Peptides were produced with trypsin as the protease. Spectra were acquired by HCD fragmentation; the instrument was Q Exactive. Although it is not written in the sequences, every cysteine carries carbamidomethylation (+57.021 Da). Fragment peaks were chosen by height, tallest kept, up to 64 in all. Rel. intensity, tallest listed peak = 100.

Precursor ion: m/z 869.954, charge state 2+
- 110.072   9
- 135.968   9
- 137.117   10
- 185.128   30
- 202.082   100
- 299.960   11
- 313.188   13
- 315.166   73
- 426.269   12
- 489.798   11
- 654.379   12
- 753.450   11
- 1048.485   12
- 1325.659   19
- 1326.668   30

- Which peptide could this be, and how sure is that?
  SNLVDNTNQVEVLQR[Label:13C(6)15N(4)]
Conf.: 99%

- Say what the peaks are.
  185.128 y(1), 313.188 y(2), 426.269 y(3), 654.379 y(5), 753.450 y(6), 1325.659 y(11), 202.082 b(2), 315.166 b(3), 1326.668 y(11) 13C

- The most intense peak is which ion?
  m/z 202.082 represents b(2), namely the first 2 residues (SN), charge 1+.

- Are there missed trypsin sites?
  There are none.

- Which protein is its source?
  ATP-dependent RNA helicase DDX19A (DDX19A, Q9NUU7, Homo sapiens), residues 67 to 81 (other genes whose proteins hold it: 1).